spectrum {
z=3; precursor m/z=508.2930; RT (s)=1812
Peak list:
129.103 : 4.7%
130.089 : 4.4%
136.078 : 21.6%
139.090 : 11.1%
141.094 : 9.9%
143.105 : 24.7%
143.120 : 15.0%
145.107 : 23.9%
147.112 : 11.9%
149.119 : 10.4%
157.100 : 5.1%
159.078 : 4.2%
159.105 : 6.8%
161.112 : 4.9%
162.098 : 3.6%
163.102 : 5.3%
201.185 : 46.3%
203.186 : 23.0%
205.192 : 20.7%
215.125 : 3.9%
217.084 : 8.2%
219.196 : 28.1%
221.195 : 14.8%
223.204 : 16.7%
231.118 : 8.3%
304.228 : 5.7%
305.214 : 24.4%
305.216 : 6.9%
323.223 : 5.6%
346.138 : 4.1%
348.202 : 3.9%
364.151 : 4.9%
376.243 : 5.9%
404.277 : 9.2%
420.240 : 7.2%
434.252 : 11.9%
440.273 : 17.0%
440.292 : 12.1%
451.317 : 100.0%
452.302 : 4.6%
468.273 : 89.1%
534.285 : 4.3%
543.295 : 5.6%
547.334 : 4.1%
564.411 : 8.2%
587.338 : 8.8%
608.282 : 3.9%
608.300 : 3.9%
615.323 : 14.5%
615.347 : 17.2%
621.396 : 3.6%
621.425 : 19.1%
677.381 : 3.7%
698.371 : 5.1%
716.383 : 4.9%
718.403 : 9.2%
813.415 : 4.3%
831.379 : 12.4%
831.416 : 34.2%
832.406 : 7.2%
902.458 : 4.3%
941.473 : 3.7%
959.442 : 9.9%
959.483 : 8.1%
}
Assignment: (itraq8)-YFTDAGLK(itraq8) (0.99)
Modifications: an iTRAQ 8-plex tag on the N-terminus and an iTRAQ 8-plex tag on K8
Theoretical neutral mass: 1521.8653 Da
Mass error: -5.3 ppm
Share of listed intensity explained: 46%
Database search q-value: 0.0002
Protein: eIF5-mimic protein 1 (BZW2, A0ABI7VZR8)
Protein positions: 316-323
Organism: Felis catus
Ion assignments:
ion	m/z
y1+	451.32
b1+	468.27
b4+	831.42
intact tag	305.21
immonium Y	136.08
y3+	621.43
b2+	615.35
a1+	440.27
a2+	587.34
y2+	564.41
TD internal	217.08
b6+	959.48
b3-H2O+	698.37
b3+	716.38
FTD internal	364.15
b4-H2O+	813.42
b5+	902.46
FTD-H2O internal	346.14
b6-H2O+	941.47

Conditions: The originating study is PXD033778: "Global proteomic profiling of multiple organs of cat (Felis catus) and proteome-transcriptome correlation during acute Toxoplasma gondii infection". Biological source: Felis catus. Conditions of this sample: time: 7 days post-infection. Digestion of the proteins employed trypsin. The peptides were measured on TripleTOF 5600.